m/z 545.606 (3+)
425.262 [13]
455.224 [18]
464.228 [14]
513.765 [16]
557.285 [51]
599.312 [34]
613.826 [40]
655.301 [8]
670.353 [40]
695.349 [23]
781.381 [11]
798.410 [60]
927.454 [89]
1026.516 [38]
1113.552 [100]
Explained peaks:
ion	m/z
y3	425.262
y4	599.312
y5	670.353
y6	798.410
y7	927.454
y7++	464.228
y8	1026.516
y8++	513.765
y9	1113.552
y9++	557.285
y10++	613.826
y11++	695.349
y6-NH3	781.381
y7-H2O++	455.224
Best match: SSAYLSVEQAC(+71.04)IHR, probability 90%
Modifications: propionamide on C11 | Calculated monoisotopic mass: 1633.7882 Da | Intensity explained: 99% | Precursor neutral mass: 1633.796 Da

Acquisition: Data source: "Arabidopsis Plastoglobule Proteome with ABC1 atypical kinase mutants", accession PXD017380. Taxonomy: Arabidopsis thaliana. Conditions of this sample: strain: Col-0; time: 2.5 weeks growth; medium: soil, 16 hour photoperiod. Enzyme: trypsin. MS/MS acquired on Q Exactive.